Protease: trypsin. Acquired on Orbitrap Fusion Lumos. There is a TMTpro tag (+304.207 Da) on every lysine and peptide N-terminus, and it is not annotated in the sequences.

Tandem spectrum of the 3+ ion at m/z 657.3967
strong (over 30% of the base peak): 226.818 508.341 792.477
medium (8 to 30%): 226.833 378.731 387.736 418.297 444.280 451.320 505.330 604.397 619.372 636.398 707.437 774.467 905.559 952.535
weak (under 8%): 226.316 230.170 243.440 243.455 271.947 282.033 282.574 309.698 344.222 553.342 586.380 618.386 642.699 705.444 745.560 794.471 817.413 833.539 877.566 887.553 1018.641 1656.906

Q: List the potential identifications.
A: ISVTSLISASAQGK (very strong)

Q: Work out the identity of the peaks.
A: 508.341 (y2); 792.477 (b5); 905.559 (b6); 774.467 (b5-H2O); 636.398 (y3); 451.320 (y1); 619.372 (y3-NH3); 707.437 (y4); 604.397 (b3); 952.535 (y7); 505.330 (b2); 418.297 (b1); 887.553 (b6-H2O); 705.444 (b4); 1018.641 (b7); 794.471 (y5); 877.566 (a6); 618.386 (y3-H2O)

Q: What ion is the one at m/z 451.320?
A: What appears at m/z 451.320 is y1, namely the last residue (K), charge 1+.